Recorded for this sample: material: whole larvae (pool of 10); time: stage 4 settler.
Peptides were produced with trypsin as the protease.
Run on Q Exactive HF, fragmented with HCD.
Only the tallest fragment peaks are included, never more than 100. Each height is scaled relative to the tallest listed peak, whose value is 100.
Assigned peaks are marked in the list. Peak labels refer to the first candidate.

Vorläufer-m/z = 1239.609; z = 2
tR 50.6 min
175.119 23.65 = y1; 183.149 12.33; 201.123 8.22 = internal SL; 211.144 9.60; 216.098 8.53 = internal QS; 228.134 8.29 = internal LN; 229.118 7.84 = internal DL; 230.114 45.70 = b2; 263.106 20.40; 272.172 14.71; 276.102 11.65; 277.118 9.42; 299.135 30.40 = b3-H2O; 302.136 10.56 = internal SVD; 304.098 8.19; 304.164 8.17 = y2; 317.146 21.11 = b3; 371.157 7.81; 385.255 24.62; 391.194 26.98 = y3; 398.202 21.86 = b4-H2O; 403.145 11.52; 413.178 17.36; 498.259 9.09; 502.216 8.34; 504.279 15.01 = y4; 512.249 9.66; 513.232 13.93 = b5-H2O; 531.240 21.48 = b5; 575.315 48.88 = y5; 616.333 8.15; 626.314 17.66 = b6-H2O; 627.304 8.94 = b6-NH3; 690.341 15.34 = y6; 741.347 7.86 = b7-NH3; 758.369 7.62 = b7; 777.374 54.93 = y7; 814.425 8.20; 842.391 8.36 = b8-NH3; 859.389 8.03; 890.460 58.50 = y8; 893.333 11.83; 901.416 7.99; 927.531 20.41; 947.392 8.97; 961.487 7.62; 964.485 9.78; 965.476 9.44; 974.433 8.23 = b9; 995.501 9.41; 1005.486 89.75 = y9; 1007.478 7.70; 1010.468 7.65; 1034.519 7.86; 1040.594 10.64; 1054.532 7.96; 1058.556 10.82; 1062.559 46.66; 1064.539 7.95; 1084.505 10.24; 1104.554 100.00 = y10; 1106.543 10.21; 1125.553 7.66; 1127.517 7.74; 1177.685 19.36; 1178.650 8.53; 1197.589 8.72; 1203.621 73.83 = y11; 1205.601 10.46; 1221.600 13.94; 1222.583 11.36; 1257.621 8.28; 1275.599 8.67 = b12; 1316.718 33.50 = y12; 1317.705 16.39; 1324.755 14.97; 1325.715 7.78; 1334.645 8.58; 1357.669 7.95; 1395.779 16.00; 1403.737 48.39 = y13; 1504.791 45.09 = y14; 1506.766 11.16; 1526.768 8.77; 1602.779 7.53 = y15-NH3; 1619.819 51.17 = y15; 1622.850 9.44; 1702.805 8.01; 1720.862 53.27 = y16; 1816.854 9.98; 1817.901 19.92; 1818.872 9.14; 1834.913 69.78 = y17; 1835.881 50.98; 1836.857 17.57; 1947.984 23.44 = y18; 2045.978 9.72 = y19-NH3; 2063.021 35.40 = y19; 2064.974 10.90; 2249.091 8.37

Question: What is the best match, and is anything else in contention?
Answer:
1. TQSVDLNTDTSLVVDISDALSER | secure